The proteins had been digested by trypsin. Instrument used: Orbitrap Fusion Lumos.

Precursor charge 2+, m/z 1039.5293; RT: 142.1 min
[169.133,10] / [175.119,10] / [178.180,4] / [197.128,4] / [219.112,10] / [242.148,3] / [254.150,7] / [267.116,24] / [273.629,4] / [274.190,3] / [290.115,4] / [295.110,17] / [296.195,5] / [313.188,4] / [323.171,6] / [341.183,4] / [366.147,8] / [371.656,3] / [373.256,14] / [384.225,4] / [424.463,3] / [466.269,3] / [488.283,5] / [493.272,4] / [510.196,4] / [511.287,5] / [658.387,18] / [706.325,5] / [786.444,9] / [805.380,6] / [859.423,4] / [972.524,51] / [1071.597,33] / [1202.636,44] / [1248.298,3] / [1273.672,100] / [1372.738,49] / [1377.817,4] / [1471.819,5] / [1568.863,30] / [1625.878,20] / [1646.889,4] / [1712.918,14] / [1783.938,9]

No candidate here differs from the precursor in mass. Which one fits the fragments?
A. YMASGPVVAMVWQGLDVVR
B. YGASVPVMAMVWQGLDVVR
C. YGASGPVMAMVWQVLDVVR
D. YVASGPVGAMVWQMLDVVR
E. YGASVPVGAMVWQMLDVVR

YMASGPVVAMVWQGLDVVR, candidate A. b and y ions matched in the spectrum: 21 for A, 11 for B, 4 for C, 4 for D and 4 for E.

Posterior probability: 99%
Fragment assignments: internal PV-CO (169.133), y1+ (175.119), internal PV (197.128), internal GPV (254.150), a2+ (267.116), y2+ (274.190), internal MAS (290.115), b2+ (295.110), internal PVV (296.195), internal SGPV (341.183), b3+ (366.147), y3+ (373.256), y4+ (488.283), b5+ (510.196), y6+ (658.387), b7+ (706.325), y7+ (786.444), b8+ (805.380), y8+ (972.524), y9+ (1071.597), y10+ (1202.636), y11+ (1273.672), y12+ (1372.738), y13+ (1471.819), y14+ (1568.863), y15+ (1625.878), y16+ (1712.918), y17+ (1783.938)